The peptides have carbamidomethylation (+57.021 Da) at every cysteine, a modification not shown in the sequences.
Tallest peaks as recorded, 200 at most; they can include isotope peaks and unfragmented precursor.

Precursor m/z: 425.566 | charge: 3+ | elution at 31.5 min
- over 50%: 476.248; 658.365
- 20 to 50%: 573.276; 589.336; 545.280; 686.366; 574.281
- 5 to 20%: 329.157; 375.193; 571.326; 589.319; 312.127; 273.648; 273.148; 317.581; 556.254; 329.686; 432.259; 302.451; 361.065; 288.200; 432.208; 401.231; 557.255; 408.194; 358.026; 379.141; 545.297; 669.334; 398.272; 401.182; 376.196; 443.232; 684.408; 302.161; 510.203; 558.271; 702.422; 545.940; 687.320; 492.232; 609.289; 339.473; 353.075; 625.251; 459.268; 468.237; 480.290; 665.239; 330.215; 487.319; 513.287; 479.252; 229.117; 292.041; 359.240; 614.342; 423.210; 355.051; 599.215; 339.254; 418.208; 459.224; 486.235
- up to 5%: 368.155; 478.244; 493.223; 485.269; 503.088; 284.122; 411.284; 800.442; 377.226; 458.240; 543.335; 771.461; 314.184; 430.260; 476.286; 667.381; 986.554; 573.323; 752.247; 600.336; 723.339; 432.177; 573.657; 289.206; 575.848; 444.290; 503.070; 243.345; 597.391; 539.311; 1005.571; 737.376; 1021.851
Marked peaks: 375.193 = y(3) +AER, 476.248 = y(4) +T, 589.336 = y(5) +I, 702.422 = y(6) +L, 329.157 = b(3) +DGR, 573.276 = b(5) +PF, 686.366 = b(6) +L, 458.240 = y(4)-H2O, 459.224 = y(4)-NH3, 571.326 = y(5)-H2O, 684.408 = y(6)-H2O, 312.127 = b(3)-NH3, 408.194 = b(4)-H2O, 556.254 = b(5)-NH3, 669.334 = b(6)-NH3, 658.365 = a(6), 401.231 = internal RPF, 376.196 = y(3) isotope
Peptide call: DGRPFLITAER (confident)
PTMs: none; Formula: C56H91N17O17; Intensity explained: 46%; Taxon: Caulobacter vibrioides; Order not shown by the fragments: D1-R3, P4-F5, A9-R11

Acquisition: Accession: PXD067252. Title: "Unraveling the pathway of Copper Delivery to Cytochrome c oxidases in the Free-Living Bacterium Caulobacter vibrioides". The sample analysed here came from Caulobacter vibrioides NA1000. Conditions of this sample: strain: NA1000; material: whole cells. Proteins were cut into peptides with trypsin. These spectra were measured on timsTOF Pro.